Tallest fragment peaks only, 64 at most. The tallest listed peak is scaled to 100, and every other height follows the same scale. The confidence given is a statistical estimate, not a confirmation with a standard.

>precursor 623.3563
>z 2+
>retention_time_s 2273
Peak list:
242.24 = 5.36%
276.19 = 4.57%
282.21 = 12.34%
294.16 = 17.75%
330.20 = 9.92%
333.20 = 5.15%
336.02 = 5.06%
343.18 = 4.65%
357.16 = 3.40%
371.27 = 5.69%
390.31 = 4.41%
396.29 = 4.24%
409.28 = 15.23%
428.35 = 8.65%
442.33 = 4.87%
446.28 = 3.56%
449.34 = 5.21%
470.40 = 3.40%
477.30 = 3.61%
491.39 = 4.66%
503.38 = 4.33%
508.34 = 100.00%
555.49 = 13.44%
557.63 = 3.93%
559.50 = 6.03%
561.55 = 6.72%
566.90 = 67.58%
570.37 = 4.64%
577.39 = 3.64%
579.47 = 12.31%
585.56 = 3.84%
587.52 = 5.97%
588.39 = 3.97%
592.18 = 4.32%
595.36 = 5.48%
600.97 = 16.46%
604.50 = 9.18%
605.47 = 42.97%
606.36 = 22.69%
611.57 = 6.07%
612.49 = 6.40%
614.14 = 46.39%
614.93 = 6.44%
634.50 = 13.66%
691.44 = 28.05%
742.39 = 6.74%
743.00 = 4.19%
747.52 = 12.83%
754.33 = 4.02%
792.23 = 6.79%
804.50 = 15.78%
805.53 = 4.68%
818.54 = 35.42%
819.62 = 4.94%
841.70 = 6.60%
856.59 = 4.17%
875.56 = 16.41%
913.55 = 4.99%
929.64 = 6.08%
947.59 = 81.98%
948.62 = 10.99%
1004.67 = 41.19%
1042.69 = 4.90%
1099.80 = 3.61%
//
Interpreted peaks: [(242.24, "b2"), (333.20, "y2"), (371.27, "b3"), (390.31, "y3"), (442.33, "b4"), (503.38, "y4"), (555.49, "b5"), (566.90, "y10(2+)"), (604.50, "y5"), (614.14, "prec-18(2+)"), (691.44, "y6"), (804.50, "y7"), (805.53, "y7 isotope"), (856.59, "b8"), (875.56, "y8"), (913.55, "b9"), (1004.67, "y9"), (1099.80, "b10")]
Suggested sequence: IKEAISTIGE(cam)K
Chance of being right: 55%
Other possibilities: IKEAISTIGEK(cam) [20%]

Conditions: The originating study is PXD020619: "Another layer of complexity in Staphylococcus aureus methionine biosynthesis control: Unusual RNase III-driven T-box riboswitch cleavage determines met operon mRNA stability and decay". The sample was sourced from Staphylococcus aureus subsp. aureus str. Newman. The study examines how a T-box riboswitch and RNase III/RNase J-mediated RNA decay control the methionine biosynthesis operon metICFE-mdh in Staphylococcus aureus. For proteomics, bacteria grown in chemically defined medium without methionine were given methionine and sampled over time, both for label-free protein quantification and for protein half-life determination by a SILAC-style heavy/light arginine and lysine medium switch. The digesting enzyme was trypsin. Fragmentation type: CID. Expect fragment mass errors of up to 0.5 m/z.